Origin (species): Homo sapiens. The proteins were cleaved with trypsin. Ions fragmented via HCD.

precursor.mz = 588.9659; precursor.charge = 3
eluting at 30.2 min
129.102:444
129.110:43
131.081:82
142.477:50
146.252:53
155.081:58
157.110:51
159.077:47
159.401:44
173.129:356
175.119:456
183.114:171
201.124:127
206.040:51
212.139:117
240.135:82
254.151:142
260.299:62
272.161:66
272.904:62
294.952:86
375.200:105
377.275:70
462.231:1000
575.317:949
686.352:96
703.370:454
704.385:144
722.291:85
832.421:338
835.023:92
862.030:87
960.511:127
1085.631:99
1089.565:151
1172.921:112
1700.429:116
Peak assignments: 175.119 y1, 375.200 y3, 462.231 y4, 575.317 y5, 703.370 y6, 832.421 y7, 960.511 y8, 1089.565 y9, 201.124 b2, 272.161 b3, 157.110 y1-H2O, 686.352 y6-NH3, 183.114 b2-H2O, 254.151 b3-H2O, 173.129 a2, 131.081 int. SA-CO, 159.077 int. SA
Interpretation: ISAM(ox)KEEKEQLSAER (confidence 0.99)
Mods: oxidation on M4
Molecular formula: C72H125N21O28S
Precursor mass error: +2.0 ppm
Explained intensity: 71%
Cleavages seen: 10 of 14
Protein match: Structural maintenance of chromosomes protein 3 (SMC3, Q9UQE7)
Location: 281-295
Species: Homo sapiens
Measured neutral mass: 1763.876 Da